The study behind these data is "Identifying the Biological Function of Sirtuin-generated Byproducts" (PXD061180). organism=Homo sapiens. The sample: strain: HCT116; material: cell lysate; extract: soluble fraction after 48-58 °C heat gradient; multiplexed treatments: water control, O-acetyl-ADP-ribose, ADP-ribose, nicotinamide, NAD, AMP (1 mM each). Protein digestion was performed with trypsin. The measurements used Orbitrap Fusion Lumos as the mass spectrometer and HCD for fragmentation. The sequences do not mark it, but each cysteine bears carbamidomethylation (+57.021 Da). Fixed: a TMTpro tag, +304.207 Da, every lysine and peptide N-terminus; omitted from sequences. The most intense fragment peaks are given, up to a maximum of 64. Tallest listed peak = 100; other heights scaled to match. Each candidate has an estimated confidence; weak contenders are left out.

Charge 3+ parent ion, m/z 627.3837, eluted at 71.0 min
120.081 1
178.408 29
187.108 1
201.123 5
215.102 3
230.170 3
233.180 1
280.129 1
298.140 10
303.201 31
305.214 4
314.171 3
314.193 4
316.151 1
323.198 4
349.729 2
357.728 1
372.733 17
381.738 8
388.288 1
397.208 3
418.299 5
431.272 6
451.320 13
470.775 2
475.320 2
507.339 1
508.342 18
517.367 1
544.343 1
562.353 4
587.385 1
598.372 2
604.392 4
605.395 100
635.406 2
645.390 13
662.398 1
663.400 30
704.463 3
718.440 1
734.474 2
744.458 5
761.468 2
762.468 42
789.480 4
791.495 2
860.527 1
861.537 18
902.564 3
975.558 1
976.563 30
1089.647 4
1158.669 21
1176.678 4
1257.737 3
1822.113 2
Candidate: LGSTVVDLSVPGK - very high, 99%
Elemental formula: C72[13C]14H148N16[15N]4O25
Calculated monoisotopic mass: 1879.1276 Da
Precursor error: +0.9 ppm
Protein's organism: Homo sapiens
Peak annotations: 451.320 -> y1 +K, 508.342 -> y2 +G, 605.395 -> y3 +P, 303.201 -> y3^2+, 704.463 -> y4 +V, 791.495 -> y5 +S, 418.299 -> b1 +L, 475.320 -> b2 +G, 562.353 -> b3 +S, 663.400 -> b4 +T, 762.468 -> b5 +V, 861.537 -> b6 +V, 976.563 -> b7 +D, 1089.647 -> b8 +L, 1176.678 -> b9 +S, 587.385 -> y3-H2O, 544.343 -> b3-H2O, 645.390 -> b4-H2O, 744.458 -> b5-H2O, 1158.669 -> b9-H2O, 1257.737 -> b10-H2O, 635.406 -> a4, 734.474 -> a5, 187.108 -> internal SV, 201.123 -> internal TV, 215.102 -> internal VD, 298.140 -> internal DLS-H2O, 314.171 -> internal VVD, 316.151 -> internal DLS, 305.214 -> whole tag